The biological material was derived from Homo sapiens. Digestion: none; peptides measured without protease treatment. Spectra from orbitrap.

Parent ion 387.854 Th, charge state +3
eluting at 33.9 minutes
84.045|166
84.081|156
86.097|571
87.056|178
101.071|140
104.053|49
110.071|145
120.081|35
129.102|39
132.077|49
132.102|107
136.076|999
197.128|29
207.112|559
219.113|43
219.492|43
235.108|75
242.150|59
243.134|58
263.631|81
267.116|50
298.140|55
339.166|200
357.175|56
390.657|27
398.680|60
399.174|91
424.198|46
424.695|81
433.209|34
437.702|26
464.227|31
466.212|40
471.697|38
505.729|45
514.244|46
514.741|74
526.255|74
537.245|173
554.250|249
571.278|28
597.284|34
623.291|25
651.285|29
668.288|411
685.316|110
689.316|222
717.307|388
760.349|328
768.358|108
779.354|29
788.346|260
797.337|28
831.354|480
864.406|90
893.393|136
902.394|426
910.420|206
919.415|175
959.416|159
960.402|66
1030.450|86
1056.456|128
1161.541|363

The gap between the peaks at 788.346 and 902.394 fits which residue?
Observed 114.048, residue mass 114.043, matched to asparagine (N).

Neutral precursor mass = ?
Applying (m/z − 1.00728) × 3 yields 1160.540 Da.

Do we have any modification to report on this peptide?
Modifications to report: none.

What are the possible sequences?
AYMREHNQL
How sure: firm, 99%

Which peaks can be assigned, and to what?
y1 (132.102) | y7^2+ (464.227) | b2 (235.108) | b5 (651.285) | b6 (788.346) | b7 (902.394) | b8 (1030.450) | y2-H2O (242.150) | y2-NH3 (243.134) | y3-NH3 (357.175) | y7-NH3 (910.420) | y8-NH3^2+ (537.245) | a2 (207.112) | precursor (1161.541) | internal MREH (554.250) | E-H2O immonium (84.045) | L/I immonium (86.097) | N immonium (87.056) | Q immonium (101.071) | M immonium (104.053) | H immonium (110.071) | Y immonium (136.076)

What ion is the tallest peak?
The signal at m/z 136.076 is annotated Y immonium: the immonium ion of tyrosine.

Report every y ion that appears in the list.
y1 and y7.

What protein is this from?
Transmembrane glycoprotein NMB (GPNMB, Q14956), residues 36 to 44.